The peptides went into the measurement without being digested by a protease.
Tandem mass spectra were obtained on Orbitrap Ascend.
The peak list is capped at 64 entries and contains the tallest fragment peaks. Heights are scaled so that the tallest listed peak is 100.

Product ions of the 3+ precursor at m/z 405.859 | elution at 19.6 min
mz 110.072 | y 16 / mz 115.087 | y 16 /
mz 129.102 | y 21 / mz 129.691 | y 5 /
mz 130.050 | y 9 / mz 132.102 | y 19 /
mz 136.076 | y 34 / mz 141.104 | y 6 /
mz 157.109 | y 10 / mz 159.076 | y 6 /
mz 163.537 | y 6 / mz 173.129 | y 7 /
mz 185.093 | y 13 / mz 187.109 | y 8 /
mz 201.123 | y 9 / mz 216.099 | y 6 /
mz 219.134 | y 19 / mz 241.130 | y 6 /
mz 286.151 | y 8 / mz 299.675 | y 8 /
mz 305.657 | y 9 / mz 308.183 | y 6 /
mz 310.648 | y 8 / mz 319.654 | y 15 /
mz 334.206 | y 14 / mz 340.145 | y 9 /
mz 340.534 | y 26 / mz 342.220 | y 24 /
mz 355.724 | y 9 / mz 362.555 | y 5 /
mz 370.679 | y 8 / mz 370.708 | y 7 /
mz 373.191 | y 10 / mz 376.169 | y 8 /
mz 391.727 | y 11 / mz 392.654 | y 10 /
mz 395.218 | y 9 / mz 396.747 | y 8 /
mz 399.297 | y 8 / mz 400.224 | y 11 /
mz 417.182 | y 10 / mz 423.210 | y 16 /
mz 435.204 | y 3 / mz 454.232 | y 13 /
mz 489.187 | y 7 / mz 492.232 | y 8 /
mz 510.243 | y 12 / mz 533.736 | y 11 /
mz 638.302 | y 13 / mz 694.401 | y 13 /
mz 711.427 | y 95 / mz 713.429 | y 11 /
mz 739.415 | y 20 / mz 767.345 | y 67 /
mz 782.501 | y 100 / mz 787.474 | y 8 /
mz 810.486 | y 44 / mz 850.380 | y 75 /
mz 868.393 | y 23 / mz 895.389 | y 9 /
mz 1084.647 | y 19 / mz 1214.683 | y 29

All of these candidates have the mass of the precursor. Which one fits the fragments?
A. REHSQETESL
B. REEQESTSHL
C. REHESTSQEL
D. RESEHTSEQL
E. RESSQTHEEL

A fits best.

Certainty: 99%
Peaks accounted for: {"850.380": "b7-H2O+", "767.345": "b6+", "868.393": "b7+", "219.134": "y2+", "132.102": "y1+", "110.072": "immonium H", "423.210": "b3+", "319.654": "b5++", "638.302": "b5+", "510.243": "b4+", "533.736": "b9-H2O++", "395.218": "a3+", "201.123": "y2-H2O+", "310.648": "b5-H2O++", "492.232": "b4-H2O+", "286.151": "b2+"}